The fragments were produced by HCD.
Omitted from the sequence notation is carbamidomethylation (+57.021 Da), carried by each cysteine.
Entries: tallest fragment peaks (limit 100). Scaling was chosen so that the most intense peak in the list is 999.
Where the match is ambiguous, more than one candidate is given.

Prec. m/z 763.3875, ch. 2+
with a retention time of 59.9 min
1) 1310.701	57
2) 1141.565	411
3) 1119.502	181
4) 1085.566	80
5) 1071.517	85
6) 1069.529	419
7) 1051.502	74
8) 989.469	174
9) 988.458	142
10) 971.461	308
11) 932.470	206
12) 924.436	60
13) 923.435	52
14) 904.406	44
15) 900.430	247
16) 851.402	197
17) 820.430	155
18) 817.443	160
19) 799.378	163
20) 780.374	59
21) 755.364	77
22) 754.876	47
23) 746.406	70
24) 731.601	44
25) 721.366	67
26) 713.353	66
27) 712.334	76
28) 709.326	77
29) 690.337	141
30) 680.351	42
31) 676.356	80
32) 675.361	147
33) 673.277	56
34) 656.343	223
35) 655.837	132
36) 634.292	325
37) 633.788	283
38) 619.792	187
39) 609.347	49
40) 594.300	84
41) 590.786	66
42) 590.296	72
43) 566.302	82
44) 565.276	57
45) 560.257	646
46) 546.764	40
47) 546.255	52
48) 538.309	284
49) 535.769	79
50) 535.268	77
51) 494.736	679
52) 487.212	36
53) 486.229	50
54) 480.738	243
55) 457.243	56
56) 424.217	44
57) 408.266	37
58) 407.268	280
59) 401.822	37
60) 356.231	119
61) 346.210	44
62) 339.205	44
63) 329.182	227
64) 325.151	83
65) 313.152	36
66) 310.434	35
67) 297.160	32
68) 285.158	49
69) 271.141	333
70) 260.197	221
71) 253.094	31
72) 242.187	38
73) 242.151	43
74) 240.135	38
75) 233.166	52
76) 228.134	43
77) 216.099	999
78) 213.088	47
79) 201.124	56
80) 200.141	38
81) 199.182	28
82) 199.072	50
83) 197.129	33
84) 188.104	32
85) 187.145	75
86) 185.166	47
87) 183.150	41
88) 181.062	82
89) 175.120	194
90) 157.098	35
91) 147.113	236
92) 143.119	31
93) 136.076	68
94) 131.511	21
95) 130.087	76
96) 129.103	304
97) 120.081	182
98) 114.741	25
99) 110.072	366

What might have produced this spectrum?
SQLQHDAAHMFIK, probability 0.99

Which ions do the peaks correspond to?
b2 216.099
b9²⁺ 494.736
b10²⁺ 560.257
y9 1069.529
H immonium 110.072
b11²⁺ isotope 634.292
y1-H2O 129.103
y4 538.309
b11²⁺ 633.788
y3 407.268
y1 147.113
b3 329.182
y2 260.197
y8 932.470
b8 851.402
F immonium 120.081
b10 1119.502
b9 isotope 989.469
y7 817.443
y5 675.361
b9 988.458
b12²⁺ 690.337
y11²⁺ 655.837
b5 594.300
y9²⁺ isotope 535.769
b6 709.326
y9²⁺ 535.268
y1-NH3 130.087
y9-H2O 1051.502
y10-H2O²⁺ 590.296
y6 746.406
y10-NH3²⁺ 590.786
b7 780.374
b4 457.243
b2-NH3 199.072
b9-NH3²⁺ 486.229
p-NH3²⁺ 754.876
internal QL 242.151
y2-H2O 242.187
internal AHMF 487.212
a2 188.104
internal HD 253.094

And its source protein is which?
Disintegrin and metalloproteinase domain-containing protein 21 (ADAM21, Q9UKJ8), residues 288 to 300.

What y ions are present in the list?
y1, y2, y3, y4, y5, y6, y7, y8, y9 and y11.

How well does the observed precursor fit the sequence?
The computed m/z is 763.3826; the error is therefore +6.4 ppm.